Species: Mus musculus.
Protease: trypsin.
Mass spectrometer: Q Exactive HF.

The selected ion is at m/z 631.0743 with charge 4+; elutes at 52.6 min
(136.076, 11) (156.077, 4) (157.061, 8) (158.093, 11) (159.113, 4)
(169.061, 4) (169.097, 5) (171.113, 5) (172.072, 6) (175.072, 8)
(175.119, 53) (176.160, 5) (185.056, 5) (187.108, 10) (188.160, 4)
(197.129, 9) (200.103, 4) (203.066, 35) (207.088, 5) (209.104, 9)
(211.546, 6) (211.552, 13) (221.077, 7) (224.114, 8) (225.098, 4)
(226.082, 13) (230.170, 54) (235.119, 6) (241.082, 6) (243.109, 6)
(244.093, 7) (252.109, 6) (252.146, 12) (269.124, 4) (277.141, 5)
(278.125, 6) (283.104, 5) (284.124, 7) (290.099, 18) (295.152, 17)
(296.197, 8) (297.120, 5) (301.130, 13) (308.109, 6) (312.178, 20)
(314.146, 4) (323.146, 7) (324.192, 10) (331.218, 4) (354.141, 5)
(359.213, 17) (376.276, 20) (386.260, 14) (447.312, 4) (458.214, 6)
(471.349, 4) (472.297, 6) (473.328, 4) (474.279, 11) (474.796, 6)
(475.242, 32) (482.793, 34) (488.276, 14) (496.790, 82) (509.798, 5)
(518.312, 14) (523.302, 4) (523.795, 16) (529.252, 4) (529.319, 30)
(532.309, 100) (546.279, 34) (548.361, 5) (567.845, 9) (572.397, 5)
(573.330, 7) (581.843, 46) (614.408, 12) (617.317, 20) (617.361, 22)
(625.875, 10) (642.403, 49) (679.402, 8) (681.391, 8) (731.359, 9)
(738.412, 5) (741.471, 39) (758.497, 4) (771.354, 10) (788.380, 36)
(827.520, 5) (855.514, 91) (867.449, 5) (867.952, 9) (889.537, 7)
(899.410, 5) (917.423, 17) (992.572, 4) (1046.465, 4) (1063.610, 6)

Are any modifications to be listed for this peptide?
Yes, as follows: a TMT 6/10/11-plex tag on the N-terminus.

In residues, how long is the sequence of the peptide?
Length: 21 residues.

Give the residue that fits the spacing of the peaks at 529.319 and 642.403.
The two peaks differ by 113.084; this matches leucine or isoleucine (L/I), residue mass 113.084.

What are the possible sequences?
(+229.16)-ELGLVNHAVAQNEEGNAAYHR
ID confidence: 99%

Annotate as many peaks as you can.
{"Imm-Y": 136.076, "y1-NH3": 158.093, "int. LG": 171.113, "int. GN": 172.072, "y1": 175.119, "int. AQ": 200.103, "int. HA": 209.104, "int. NH-CO": 224.114, "int. NE-H2O": 226.082, "intact tag": 230.170, "int. QN": 243.109, "int. NE": 244.093, "int. NH": 252.109, "y2-NH3": 295.152, "int. YH": 301.130, "y2": 312.178, "int. AQN": 314.146, "int. NHA": 323.146, "a1": 331.218, "b1": 359.213, "y3-NH3": 458.214, "b2": 472.297, "y3": 475.242, "b7-NH3^2+": 488.276, "b7^2+": 496.790, "b8-H2O^2+": 523.302, "b8-NH3^2+": 523.795, "y4-NH3": 529.252, "b3": 529.319, "b8^2+": 532.309, "y4": 546.279, "b9-NH3^2+": 573.330, "b9^2+": 581.843, "a4": 614.408, "y5": 617.317, "b10^2+": 617.361, "b4": 642.403, "b11^2+": 681.391, "y6": 731.359, "b12^2+": 738.412, "b5": 741.471, "y7-NH3": 771.354, "y7": 788.380, "a6": 827.520, "b6": 855.514, "b14^2+": 867.449, "b14^2+ M+1": 867.952, "y8-H2O": 899.410, "y8": 917.423, "b7": 992.572, "y9": 1046.465, "b8": 1063.610}